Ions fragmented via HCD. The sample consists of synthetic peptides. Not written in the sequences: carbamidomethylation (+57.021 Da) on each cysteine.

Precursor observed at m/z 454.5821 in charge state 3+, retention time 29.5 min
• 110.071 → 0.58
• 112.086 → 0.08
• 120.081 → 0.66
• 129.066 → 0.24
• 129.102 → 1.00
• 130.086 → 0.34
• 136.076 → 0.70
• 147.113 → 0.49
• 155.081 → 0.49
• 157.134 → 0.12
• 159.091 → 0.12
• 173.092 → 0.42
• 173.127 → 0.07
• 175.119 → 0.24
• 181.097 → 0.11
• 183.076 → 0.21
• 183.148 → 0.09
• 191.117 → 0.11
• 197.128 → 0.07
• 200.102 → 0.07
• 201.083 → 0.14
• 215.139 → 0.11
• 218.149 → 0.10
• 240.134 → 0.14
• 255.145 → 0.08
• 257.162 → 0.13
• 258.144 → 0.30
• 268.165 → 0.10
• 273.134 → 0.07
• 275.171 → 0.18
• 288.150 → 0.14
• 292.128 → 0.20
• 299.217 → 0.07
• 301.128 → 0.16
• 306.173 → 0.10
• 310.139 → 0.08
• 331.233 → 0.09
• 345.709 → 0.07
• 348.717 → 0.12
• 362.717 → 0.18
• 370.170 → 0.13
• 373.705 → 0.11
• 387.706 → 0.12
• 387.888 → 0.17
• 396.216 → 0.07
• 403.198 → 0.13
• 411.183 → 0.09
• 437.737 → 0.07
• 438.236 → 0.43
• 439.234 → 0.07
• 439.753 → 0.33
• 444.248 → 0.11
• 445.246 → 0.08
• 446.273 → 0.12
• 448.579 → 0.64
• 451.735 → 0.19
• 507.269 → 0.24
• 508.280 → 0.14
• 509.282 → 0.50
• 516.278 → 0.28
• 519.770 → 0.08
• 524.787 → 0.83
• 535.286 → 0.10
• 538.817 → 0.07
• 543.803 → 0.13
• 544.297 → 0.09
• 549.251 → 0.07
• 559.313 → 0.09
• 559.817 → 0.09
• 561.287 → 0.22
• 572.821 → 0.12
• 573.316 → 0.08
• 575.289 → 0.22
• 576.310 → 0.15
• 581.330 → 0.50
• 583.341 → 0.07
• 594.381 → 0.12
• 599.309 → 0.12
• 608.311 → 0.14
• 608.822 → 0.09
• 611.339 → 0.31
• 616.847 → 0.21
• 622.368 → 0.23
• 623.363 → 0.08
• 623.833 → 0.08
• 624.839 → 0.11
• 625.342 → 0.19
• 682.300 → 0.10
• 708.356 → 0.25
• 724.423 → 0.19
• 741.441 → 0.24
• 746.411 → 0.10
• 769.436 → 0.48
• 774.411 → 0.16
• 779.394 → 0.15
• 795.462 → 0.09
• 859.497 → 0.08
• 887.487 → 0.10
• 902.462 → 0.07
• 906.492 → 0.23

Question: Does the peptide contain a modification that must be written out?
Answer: Modifications to report: none.

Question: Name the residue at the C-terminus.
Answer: Lysine, K.

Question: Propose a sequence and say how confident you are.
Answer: EAIGRLFHYQK, probability 0.99

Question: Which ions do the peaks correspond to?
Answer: 129.10 = y1-H2O, 524.79 = y8++, 136.08 = Y immonium, 120.08 = F immonium, 448.58 = p-H2O+++, 110.07 = H immonium, 509.28 = b5-H2O, 581.33 = y9++, 147.11 = y1, 769.44 = b7-H2O, 438.24 = y3, 173.09 = a2, 130.09 = y1-NH3, 258.14 = y2-NH3, 516.28 = y8-NH3++, 906.49 = b8-H2O, 622.37 = b6-H2O, 575.29 = y4, 183.08 = b2-H2O, 616.85 = y10++, 292.13 = YQ internal, 275.17 = y2, 387.89 = y9+++, 301.13 = HY internal, 201.08 = b2, 608.31 = b10++, 288.15 = y4++, 257.16 = y2-H2O, 599.31 = b10-H2O++, 572.82 = y9-NH3++, 535.29 = b9-H2O++, 112.09 = R-NH3 immonium, 255.15 = b5-H2O++, 273.13 = HY-CO internal